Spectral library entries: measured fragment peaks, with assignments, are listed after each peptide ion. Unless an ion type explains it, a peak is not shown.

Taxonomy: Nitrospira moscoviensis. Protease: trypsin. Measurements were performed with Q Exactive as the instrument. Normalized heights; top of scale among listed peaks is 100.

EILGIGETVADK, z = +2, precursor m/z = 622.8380
86.097[100] imm(L/I)
102.055[6] a1
129.102[9] y1-18
130.087[4] y1-17
143.117[10] internal LG-28
147.112[8] y1
171.113[8] internal LG
187.070[6] internal GE
201.123[7] internal TV
215.138[81] a2
225.123[9] b2-18
228.133[4] internal GIG
243.133[31] b2
262.139[12] y2
333.175[16] y3
338.206[17] b3-18
387.184[6] internal GETV
395.226[6] b4-18
413.238[4] b4
432.242[7] y4
533.287[5] y5
662.326[5] y6
719.352[39] y7
889.459[24] y9
How sure: 0.99

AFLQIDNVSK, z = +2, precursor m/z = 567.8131
84.045[8] imm(Q-17)
84.082[33] imm(K-17)
86.097[100] imm(L/I)
87.056[4] imm(N)
101.072[13] imm(Q)
120.081[73] imm(F)
129.103[33] y1-18
130.087[10] y1-17
147.113[12] y1
191.118[86] a2
214.155[4] internal LQ-28
219.113[55] b2
230.077[7] internal DN
234.145[20] y2
242.150[22] internal LQ
329.147[4] internal DNV
332.198[6] b3
333.214[4] y3
343.162[7] internal IDN
393.213[5] y7-18(2+)
442.231[4] internal IDNV
447.258[15] y4
562.285[16] y5
675.368[27] y6
785.414[4] y7-18
786.403[13] y7-17
803.428[12] y7
916.508[9] y8
How sure: 0.99